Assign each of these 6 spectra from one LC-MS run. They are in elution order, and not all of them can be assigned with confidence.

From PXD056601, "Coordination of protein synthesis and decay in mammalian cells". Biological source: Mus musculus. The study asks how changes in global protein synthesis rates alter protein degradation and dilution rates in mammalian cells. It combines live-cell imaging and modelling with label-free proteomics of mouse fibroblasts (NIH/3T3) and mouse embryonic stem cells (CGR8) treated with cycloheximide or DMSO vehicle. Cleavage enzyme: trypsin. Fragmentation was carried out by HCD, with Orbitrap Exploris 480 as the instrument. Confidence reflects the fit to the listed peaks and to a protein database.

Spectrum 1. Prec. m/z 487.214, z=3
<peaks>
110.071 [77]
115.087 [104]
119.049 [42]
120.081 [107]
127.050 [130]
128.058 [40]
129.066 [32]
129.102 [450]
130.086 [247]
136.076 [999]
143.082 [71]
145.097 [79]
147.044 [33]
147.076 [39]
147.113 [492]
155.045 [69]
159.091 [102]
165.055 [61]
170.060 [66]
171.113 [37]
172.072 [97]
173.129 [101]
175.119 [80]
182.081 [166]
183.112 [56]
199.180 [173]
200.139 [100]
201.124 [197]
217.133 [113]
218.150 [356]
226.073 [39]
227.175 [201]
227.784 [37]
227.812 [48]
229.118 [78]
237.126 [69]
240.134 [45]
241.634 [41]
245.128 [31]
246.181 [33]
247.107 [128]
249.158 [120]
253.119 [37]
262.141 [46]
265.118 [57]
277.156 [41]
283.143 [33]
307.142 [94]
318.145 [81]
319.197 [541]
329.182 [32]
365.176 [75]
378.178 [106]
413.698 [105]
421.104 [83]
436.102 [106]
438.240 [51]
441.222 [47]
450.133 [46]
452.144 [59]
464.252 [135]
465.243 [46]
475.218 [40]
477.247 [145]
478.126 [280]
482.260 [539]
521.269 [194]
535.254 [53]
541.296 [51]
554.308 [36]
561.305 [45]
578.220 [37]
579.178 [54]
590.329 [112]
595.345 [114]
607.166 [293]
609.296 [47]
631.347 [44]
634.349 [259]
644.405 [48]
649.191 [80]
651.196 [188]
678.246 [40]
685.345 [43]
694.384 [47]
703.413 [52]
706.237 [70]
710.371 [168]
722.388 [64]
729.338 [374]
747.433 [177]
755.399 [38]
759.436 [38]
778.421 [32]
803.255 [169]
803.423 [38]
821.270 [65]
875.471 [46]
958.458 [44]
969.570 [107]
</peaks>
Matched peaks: 136.076 imm(Y), 319.197 y3, 482.260 y4, 147.113 y1, 129.102 y1-H2O, 218.150 y2, 130.086 y1-NH3, 201.124 y2-NH3, 651.196 b6, 710.371 y6, 464.252 y4-H2O, 595.345 y5, 200.139 y2-H2O, 172.072 b2, 155.045 b2-NH3, 241.634 y4^2
Candidate: GNPTVEVDLYTAK, carrying an iron(III) ion in place of three protons (+52.911 Da) at an undetermined site
ID confidence: fairly high

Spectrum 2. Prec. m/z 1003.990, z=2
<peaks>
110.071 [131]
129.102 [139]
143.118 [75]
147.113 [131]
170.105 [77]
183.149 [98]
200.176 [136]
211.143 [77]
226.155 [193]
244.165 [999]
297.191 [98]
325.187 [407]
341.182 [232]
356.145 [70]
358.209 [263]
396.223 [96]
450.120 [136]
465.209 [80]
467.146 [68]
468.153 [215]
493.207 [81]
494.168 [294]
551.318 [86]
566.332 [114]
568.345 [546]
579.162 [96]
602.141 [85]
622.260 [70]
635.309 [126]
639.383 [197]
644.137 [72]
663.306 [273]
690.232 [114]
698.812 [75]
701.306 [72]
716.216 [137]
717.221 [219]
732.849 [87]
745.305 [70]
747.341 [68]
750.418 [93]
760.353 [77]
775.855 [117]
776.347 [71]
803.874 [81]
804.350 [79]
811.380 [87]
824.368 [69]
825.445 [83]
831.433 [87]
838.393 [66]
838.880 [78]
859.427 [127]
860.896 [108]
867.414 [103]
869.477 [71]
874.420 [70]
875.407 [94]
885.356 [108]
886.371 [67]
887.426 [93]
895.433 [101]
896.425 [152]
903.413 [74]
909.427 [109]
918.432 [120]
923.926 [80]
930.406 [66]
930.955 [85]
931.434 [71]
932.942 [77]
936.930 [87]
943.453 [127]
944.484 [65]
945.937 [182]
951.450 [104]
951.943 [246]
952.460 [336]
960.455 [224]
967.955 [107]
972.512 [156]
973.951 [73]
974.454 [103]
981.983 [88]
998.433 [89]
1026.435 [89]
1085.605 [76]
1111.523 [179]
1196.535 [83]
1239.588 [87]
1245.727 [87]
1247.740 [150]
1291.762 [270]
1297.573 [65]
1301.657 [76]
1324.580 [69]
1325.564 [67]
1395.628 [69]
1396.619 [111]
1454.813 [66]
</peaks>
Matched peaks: 244.165 y2, 568.345 y5, 325.187 internal PLN, 1291.762 y12, 358.209 y3, 341.182 y3-NH3, 639.383 y6, 226.155 y2-H2O, 945.937 y17-NH3^2, 129.102 y1-H2O, 716.216 b6, 450.120 b4, 147.113 y1, 110.071 imm(H), 579.162 b5, 396.223 internal APLN, 750.418 y7-H2O, 551.318 y5-NH3, 143.118 a2, 869.477 y8
Candidate: VAPEEHPVLLTEAPLNPK, carrying an iron(III) ion in place of three protons (+52.911 Da) at an undetermined site
ID confidence: fairly high

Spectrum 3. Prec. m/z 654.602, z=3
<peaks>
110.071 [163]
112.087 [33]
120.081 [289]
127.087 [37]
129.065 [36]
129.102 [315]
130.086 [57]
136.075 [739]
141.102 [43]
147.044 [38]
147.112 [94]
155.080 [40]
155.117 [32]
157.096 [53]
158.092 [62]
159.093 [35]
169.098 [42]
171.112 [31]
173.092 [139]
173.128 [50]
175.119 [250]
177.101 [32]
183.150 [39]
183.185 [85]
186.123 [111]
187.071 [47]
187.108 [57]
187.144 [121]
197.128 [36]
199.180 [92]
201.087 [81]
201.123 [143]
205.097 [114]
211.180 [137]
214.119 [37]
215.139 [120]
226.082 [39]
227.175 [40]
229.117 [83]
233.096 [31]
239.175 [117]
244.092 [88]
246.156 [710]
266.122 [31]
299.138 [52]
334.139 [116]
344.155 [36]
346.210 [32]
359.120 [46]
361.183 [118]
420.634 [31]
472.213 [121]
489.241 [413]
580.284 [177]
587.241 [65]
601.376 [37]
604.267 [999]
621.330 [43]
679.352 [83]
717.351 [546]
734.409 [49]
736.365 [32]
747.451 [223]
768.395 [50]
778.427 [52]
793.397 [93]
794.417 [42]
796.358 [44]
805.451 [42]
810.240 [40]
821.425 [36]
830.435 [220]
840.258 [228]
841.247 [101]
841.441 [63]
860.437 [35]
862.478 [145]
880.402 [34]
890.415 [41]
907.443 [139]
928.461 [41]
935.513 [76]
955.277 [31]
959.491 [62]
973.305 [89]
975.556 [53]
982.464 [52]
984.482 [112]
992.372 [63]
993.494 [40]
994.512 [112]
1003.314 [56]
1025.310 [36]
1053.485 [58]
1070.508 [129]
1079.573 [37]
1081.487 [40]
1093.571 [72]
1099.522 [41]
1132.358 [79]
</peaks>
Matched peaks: 604.267 y5, 136.075 imm(Y), 246.156 y2, 717.351 y6, 489.241 y4, 175.119 y1, 840.258 b8, 830.435 y7, 201.123 internal ID-CO, 173.092 a2, 472.213 y4-NH3, 361.183 y3, 199.180 internal LI-CO, 244.092 internal DQ, 229.117 internal ID, 201.087 b2, 1132.358 b10, 587.241 y5-NH3, 158.092 y1-NH3, 187.108 internal SV, 1003.314 b9, 187.071 internal DA, 359.120 internal DQD, 169.098 internal SV-H2O, 227.175 internal LI, 344.155 y3-NH3, 112.087 imm(R-NH3)
Candidate: AEDGSVIDYELIDQDAR with an iron(III) ion in place of three protons (+52.911 Da) (unlocalised)
ID confidence: fairly high

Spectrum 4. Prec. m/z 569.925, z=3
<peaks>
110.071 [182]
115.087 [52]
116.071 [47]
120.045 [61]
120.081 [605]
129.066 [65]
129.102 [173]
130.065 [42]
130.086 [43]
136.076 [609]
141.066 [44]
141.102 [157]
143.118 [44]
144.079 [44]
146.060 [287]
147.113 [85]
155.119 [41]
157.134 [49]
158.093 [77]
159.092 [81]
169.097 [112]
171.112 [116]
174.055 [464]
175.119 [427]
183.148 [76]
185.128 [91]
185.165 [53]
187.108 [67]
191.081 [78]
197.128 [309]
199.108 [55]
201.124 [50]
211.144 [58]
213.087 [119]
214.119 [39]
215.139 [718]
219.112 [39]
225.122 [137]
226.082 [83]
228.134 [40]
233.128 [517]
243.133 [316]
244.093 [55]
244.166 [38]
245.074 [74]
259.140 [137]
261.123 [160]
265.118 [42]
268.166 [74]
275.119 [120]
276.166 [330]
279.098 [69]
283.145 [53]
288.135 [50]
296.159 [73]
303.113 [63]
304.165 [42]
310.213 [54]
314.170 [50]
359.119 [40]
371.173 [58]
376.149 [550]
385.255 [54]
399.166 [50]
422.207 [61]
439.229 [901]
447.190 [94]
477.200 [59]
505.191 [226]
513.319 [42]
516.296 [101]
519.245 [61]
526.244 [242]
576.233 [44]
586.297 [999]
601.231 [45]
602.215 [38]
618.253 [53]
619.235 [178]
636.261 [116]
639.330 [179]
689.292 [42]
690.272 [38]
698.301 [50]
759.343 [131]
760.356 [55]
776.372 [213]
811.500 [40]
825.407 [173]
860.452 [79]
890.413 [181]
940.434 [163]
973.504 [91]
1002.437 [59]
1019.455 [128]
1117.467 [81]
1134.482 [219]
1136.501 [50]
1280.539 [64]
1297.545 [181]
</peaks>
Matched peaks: 586.297 y4, 439.229 y3, 215.139 a2, 136.076 imm(Y), 120.081 imm(F), 376.149 internal PYD, 233.128 internal PY-CO, 175.119 y1, 276.166 y2, 243.133 b2, 505.191 internal PYDE, 1134.482 y8, 776.372 y5, 1297.545 y9, 890.413 y6, 619.235 internal PYDEN, 261.123 internal PY, 141.102 internal AP-CO, 259.140 y2-NH3, 225.122 b2-H2O, 759.343 y5-NH3, 1019.455 y7, 169.097 internal AP, 185.128 internal LA, 226.082 internal EN-H2O, 159.092 imm(W), 158.093 y1-NH3, 245.074 internal DE, 296.159 b3-H2O, 279.098 internal YD, 422.207 y3-NH3, 1002.437 y7-NH3, 244.093 internal EN, 314.170 b3, 157.134 internal LA-CO, 689.292 y10-NH3^2, 265.118 internal YT, 359.119 internal DEN
Candidate: ELAPYDENW[Trp->Kynurenin]FYTR
ID confidence: fairly high

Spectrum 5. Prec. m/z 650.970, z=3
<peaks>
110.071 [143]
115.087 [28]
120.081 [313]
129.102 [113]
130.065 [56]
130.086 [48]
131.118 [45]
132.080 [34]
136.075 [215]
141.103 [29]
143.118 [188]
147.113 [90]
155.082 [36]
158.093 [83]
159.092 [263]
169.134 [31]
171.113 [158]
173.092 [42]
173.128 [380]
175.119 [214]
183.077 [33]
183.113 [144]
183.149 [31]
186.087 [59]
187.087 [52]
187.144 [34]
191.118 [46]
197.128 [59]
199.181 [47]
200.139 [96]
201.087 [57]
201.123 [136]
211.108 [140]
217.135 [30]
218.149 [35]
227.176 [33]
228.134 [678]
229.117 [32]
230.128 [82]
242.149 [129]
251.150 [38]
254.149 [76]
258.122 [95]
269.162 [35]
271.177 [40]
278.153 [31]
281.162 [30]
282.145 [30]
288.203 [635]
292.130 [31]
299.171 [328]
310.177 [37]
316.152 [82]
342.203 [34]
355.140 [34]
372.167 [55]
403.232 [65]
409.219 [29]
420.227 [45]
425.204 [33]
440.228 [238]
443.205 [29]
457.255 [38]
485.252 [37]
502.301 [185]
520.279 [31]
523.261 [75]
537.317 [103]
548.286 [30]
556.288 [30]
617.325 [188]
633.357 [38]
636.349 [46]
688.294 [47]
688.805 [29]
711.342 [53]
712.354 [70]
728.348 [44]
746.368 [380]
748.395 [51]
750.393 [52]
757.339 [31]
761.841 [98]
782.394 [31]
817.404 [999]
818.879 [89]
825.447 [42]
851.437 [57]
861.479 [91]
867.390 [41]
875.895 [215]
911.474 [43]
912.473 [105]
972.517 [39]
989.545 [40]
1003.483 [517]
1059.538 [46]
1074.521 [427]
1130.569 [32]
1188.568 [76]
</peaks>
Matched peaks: 173.128 a2, 299.171 internal LNA, 120.081 imm(F), 875.895 y14^2, 136.075 imm(Y), 175.119 y1, 183.113 b2-H2O, 201.123 b2, 761.841 y12^2, 158.093 y1-NH3, 316.152 b3, 523.261 y4, 851.437 y7, 750.393 y6, 636.349 y5, 867.390 y14-NH3^2, 342.203 internal LDL, 409.219 y3
Candidate: SLDLFNC[Carbamidomethyl]EVTNLNAYR with a sodium ion in place of a proton (+21.982 Da) (unlocalised)
ID confidence: medium

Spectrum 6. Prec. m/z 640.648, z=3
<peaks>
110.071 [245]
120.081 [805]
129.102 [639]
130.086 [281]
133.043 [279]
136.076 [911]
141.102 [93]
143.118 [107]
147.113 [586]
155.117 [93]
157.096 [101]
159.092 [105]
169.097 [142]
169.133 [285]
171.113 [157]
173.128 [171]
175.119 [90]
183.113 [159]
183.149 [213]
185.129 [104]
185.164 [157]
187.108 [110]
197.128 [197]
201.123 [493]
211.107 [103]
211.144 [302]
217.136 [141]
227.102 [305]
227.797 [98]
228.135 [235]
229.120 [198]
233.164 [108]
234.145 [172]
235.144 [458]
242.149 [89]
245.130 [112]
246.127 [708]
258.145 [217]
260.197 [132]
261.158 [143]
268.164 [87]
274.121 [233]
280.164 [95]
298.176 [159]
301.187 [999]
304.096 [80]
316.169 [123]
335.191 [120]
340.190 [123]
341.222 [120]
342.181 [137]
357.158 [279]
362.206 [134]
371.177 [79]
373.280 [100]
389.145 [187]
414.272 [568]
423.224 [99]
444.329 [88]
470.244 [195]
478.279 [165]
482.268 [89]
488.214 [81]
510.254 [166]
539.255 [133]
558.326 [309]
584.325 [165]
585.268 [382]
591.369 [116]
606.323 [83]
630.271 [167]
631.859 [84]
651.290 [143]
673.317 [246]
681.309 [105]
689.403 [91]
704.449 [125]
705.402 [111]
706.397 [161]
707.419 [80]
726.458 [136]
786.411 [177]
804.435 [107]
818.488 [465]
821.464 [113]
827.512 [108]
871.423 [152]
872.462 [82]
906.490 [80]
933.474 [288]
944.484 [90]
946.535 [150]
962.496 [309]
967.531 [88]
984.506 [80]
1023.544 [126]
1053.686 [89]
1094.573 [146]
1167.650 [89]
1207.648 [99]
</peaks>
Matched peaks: 246.127 a2, 129.102 y1-H2O, 147.113 y1, 558.326 y5-NH3, 962.496 y9, 130.086 y1-NH3, 133.043 a1, 274.121 b2, 470.244 b4, 786.411 y7-H2O, 630.271 b5, 260.197 y2, 804.435 y7, 373.280 y3, 689.403 y6, 944.484 y9-H2O, 371.177 b3
Candidate: C[Carbamidomethyl]LPVC[Carbamidomethyl]IDVGTDNMALLK picked at isotope +1
ID confidence: fairly high